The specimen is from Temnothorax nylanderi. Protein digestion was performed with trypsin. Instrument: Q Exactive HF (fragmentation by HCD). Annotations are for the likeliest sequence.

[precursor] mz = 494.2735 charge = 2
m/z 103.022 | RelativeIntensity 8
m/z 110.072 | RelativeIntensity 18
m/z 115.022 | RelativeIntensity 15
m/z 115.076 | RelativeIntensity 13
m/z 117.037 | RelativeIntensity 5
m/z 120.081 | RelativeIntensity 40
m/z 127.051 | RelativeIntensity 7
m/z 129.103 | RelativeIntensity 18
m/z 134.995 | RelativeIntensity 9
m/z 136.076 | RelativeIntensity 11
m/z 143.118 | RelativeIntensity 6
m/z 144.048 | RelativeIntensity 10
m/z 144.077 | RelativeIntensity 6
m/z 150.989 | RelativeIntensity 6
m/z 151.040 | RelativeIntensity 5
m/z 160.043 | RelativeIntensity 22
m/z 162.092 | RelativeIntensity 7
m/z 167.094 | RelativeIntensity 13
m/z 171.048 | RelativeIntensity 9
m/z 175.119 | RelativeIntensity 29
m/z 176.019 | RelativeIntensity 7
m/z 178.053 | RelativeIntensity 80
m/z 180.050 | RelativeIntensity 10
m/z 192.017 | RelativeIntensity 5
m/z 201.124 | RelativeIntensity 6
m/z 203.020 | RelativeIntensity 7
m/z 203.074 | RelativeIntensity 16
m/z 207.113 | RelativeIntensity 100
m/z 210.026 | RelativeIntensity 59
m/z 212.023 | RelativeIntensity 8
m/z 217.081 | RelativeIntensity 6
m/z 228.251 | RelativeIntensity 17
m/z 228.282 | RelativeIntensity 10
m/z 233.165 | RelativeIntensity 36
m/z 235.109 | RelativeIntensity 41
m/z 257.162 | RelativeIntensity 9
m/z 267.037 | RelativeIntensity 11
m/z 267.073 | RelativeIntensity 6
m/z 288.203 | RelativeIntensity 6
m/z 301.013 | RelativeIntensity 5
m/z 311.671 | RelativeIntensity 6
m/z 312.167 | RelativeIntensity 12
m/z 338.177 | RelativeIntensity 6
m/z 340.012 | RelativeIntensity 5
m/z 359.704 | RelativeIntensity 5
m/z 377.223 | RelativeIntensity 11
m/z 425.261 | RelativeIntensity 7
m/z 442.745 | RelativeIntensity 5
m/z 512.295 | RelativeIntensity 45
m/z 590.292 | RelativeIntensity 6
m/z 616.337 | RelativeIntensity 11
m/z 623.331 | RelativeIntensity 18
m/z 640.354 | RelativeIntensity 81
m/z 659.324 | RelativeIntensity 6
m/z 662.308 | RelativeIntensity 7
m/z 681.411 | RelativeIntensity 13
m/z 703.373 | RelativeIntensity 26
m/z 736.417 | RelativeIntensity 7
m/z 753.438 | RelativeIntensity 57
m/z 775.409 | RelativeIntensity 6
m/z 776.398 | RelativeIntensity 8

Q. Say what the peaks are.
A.
175.119  y1
288.203  y2
425.261  y3
512.295  y4
640.354  y5
753.438  y6
377.223  y6(2+)
235.109  b2
623.331  y5-NH3
312.167  y5-NH3(2+)
736.417  y6-NH3
207.113  a2
110.072  immonium H
120.081  immonium F

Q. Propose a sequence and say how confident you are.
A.
* SFIQSHLR | near certain

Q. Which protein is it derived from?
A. Apolipophorins (LOC112453878, A0A6J1PMU0, Temnothorax curvispinosus), residues 566 to 573; it is shared, with other genes numbering 1.

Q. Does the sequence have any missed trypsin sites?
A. No missed sites.

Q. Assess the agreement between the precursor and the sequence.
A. Expected m/z 494.2722; deviation +2.7 ppm.

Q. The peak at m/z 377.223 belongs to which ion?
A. m/z 377.223 is y6(2+): the last 6 residues (IQSHLR), charge 2+.